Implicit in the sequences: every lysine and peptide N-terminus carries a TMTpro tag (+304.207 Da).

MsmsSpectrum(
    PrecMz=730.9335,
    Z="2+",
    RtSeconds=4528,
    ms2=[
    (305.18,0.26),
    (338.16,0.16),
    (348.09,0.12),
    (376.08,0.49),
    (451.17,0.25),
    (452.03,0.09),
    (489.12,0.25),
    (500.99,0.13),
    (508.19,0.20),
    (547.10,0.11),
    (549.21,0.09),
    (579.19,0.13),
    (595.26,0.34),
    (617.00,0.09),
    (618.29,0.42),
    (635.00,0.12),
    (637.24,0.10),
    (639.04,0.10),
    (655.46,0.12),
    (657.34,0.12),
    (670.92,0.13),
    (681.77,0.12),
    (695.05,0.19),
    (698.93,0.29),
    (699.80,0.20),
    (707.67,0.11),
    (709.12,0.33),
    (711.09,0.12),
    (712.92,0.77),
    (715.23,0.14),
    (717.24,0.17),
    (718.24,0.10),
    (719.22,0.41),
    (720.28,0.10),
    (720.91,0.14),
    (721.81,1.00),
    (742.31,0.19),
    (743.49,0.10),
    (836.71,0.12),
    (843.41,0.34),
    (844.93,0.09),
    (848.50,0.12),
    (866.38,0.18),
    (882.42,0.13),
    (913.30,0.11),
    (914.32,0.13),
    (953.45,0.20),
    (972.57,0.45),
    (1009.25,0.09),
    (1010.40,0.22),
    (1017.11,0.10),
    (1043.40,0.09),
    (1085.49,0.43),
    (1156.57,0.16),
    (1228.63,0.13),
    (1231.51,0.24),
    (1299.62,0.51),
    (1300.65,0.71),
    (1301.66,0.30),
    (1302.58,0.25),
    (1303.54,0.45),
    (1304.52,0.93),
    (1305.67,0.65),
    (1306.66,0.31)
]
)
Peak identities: 451.17 y1 +K; 508.19 y2 +G; 595.26 y3 +S; 742.31 y4 +F; 843.41 y5 +T; 972.57 y6 +E; 1085.49 y7 +I; 376.08 b1 +A; 489.12 b2 +I; 618.29 b3 +E; 719.22 b4 +T; 866.38 b5 +F; 953.45 b6 +S; 1010.40 b7 +G; 348.09 a1; 721.81 p-H2O++; 452.03 y1 13C; 720.28 b4 13C; 743.49 y4 13C
Proposed peptides:
- AIETFSGK, 99%
Mods: only the fixed ones
Chemical formula: C54[13C]14H111N11[15N]4O19
Monoisotopic mass: 1459.8532 Da
Precursor mass error: -0.5 ppm
Share of listed intensity explained: 37%
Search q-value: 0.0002
Taxon: Homo sapiens

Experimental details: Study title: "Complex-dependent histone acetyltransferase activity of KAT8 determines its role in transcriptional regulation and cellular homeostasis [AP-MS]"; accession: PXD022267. Sample organism: Homo sapiens. Recorded for this sample: strain: THP-1; material: cells, anti-FLAG immunoprecipitate; treatment: anti-FLAG pull-down; mixed bait: parental, FLAG-KANSL2, FLAG-KANSL3, FLAG-KAT8. Enzymatic digestion was performed using trypsin. Acquired on Orbitrap Fusion Lumos with CID. Expect fragment mass errors of up to 0.5 m/z.